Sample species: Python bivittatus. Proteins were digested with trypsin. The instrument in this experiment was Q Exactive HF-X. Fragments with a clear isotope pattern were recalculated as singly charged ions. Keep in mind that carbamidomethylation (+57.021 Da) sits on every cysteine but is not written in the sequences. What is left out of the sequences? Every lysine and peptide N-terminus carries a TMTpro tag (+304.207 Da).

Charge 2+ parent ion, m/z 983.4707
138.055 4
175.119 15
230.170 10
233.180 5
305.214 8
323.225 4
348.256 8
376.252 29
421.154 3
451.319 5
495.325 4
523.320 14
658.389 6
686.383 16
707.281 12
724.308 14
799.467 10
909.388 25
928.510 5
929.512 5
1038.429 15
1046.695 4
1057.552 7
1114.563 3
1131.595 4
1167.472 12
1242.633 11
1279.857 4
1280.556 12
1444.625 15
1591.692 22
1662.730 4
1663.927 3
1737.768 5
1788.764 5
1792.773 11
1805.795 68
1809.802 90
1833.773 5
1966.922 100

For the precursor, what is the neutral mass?
Take the m/z, subtract 1.00728, multiply what remains by 2, and you get 1964.927 Da.

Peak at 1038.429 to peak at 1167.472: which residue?
Subtraction gives 129.043, which matches the residue mass of glutamate (E) (129.043).

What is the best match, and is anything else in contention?
AFYIEEGQPYCER
Probability: 0.99
Other contenders: -

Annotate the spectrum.
376.252 is b1 | 909.388 is y7 | 686.383 is b3 | 1038.429 is y8 | 175.119 is y1 | 724.308 is y5 | 523.320 is b2 | 1280.556 is y10 | 1167.472 is y9 | 707.281 is y5-NH3 | 1242.633 is b8 | 799.467 is b4 | 305.214 is intact tag | 348.256 is a1 | 1057.552 is b6 | 658.389 is a3 | 929.512 is b5 iso1 | 928.510 is b5 | 495.325 is a2 | 1114.563 is b7 | 421.154 is internal PYC